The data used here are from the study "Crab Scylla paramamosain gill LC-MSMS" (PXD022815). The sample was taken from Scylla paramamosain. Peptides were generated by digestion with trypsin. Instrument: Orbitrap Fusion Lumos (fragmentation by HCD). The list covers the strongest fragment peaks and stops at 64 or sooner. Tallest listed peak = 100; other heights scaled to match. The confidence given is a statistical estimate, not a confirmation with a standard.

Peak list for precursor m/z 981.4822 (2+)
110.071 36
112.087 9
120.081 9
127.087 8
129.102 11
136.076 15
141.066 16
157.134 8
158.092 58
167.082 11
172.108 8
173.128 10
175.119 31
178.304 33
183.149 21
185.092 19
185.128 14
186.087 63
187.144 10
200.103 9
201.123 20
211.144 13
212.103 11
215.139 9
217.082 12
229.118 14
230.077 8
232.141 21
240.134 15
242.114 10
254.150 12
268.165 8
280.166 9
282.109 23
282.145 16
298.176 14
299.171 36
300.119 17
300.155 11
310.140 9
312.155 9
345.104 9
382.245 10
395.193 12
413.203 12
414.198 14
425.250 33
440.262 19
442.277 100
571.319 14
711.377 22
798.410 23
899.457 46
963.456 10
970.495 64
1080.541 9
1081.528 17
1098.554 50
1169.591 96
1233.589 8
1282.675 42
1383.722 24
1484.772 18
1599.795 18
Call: NALDTTLAQATSGM[Oxidation]EPIGR
ID confidence: 0.99
Monoisotopic mass: 1960.9524 Da | Mass error: -1.3 ppm | Matched intensity: 61% | Bonds covered: 9 of 18 | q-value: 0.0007 | Precursor neutral mass: 1960.950 Da
Fragment assignments:
110.071 36 ?
112.087 9 immonium R-NH3
120.081 9 ?
127.087 8 ?
129.102 11 ?
136.076 15 ?
141.066 16 ?
157.134 8 ?
158.092 58 a2
167.082 11 ?
172.108 8 ?
173.128 10 ?
175.119 31 y1
178.304 33 ?
183.149 21 ?
185.092 19 ?
185.128 14 ?
186.087 63 b2
187.144 10 ?
200.103 9 ?
201.123 20 ?
211.144 13 ?
212.103 11 ?
215.139 9 ?
217.082 12 ?
229.118 14 ?
230.077 8 ?
232.141 21 y2
240.134 15 ?
242.114 10 ?
254.150 12 ?
268.165 8 internal-PIG
280.166 9 ?
282.109 23 ?
282.145 16 b3-NH3
298.176 14 ?
299.171 36 b3
300.119 17 ?
300.155 11 internal-ALD
310.140 9 ?
312.155 9 ?
345.104 9 ?
382.245 10 ?
395.193 12 ?
413.203 12 ?
414.198 14 b4
425.250 33 y4-NH3
440.262 19 ?
442.277 100 y4
571.319 14 y5
711.377 22 y7-CH4SO
798.410 23 y8-CH4SO
899.457 46 y9-CH4SO
963.456 10 y9
970.495 64 y10-CH4SO
1080.541 9 ?
1081.528 17 ?
1098.554 50 y11-CH4SO
1169.591 96 y12-CH4SO
1233.589 8 y12
1282.675 42 y13-CH4SO
1383.722 24 y14-CH4SO
1484.772 18 y15-CH4SO
1599.795 18 y16-CH4SO